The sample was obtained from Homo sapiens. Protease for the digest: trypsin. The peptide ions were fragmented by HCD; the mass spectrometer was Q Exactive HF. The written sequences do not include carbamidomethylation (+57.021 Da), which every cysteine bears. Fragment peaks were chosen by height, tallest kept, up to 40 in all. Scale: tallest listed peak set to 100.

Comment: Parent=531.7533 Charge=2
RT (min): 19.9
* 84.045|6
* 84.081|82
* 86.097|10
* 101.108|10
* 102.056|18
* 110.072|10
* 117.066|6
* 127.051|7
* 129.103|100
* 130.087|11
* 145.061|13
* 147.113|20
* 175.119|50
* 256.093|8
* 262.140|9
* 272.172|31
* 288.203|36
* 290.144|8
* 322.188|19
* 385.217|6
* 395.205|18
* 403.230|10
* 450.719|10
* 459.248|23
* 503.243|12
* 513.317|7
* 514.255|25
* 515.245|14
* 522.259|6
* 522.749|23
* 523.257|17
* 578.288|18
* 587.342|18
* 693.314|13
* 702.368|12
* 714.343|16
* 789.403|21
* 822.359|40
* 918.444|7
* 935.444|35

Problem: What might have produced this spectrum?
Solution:
  GSESDKHFR, 0.99

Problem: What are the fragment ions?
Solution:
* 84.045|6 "imm E-H2O"
* 84.081|82 "imm K-NH3"
* 86.097|10 "unknown"
* 101.108|10 "imm K"
* 102.056|18 "imm E"
* 110.072|10 "imm H"
* 117.066|6 "a_2"
* 127.051|7 "b_2-H2O"
* 129.103|100 "unknown"
* 130.087|11 "unknown"
* 145.061|13 "b_2"
* 147.113|20 "unknown"
* 175.119|50 "y_1"
* 256.093|8 "b_3-H2O"
* 262.140|9 "unknown"
* 272.172|31 "unknown"
* 288.203|36 "unknown"
* 290.144|8 "unknown"
* 322.188|19 "y_2"
* 385.217|6 "unknown"
* 395.205|18 "y_6++"
* 403.230|10 "unknown"
* 450.719|10 "y_7-H2O++"
* 459.248|23 "y_3"
* 503.243|12 "y_8++"
* 513.317|7 "unknown"
* 514.255|25 "unknown"
* 515.245|14 "unknown"
* 522.259|6 "unknown"
* 522.749|23 "p-H2O++"
* 523.257|17 "unknown"
* 578.288|18 "unknown"
* 587.342|18 "y_4"
* 693.314|13 "unknown"
* 702.368|12 "y_5"
* 714.343|16 "unknown"
* 789.403|21 "y_6"
* 822.359|40 "unknown"
* 918.444|7 "y_7"
* 935.444|35 "unknown"